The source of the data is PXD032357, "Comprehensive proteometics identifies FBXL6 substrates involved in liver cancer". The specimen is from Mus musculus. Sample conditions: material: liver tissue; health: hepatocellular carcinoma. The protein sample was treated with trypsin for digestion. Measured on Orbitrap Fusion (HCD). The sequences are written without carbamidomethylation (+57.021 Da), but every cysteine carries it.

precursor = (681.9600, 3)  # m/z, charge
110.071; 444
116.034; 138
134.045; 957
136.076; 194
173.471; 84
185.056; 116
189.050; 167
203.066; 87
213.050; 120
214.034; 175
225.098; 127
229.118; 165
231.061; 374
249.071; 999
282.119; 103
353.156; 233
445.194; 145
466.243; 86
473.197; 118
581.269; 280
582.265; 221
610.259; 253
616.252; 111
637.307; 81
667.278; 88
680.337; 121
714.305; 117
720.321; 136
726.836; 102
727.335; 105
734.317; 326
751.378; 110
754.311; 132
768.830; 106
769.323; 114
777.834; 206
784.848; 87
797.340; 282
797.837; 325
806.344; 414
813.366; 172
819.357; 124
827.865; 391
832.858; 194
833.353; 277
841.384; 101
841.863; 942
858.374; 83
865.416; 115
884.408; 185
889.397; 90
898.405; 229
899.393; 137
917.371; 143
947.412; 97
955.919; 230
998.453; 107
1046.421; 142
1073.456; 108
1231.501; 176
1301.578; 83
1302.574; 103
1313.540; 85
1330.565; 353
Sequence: DDK(+114.04)HGSYENAVHSGALDD - secure, 99%
Mods: a diglycine remnant of ubiquitin on K3
Molecular formula: C83H122N26O35
Theoretical neutral mass: 2042.8566 Da
Share of listed intensity explained: 78%
Backbone bonds with an ion: 16 of 17
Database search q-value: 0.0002
From protein: T-complex protein 1 subunit alpha (Tcp1, P11983)
Protein positions: 539-556
Taxon: Mus musculus
Ions assigned:
H immonium 110.071
y_1-18 116.034
y_1 134.045
Y immonium 136.076
a_2 203.066
b_2-18 213.050
int(HS) 225.098
int(LD) 229.118
b_2 231.061
y_2 249.071
int(HGS) 282.119
int(HSGA) 353.156
b_3 473.197
a_4 582.265
b_4 610.259
b_10^2 616.252
b_5 667.278
y_7 714.305
b_12^2 734.317
b_6 754.311
b_13-18^2 768.830
b_13-17^2 769.323
b_13^2 777.834
b_14-18^2 797.340
b_14-17^2 797.837
b_14^2 806.344
y_8 813.366
b_15-18^2 832.858
b_15-17^2 833.353
b_15^2 841.863
y_9 884.408
b_16-18^2 889.397
b_16^2 898.405
b_7 917.371
b_17-17^2 947.412
b_17^2 955.919
y_10 998.453
b_8 1046.421
b_10 1231.501
a_11 1302.574
b_11-17 1313.540
b_11 1330.565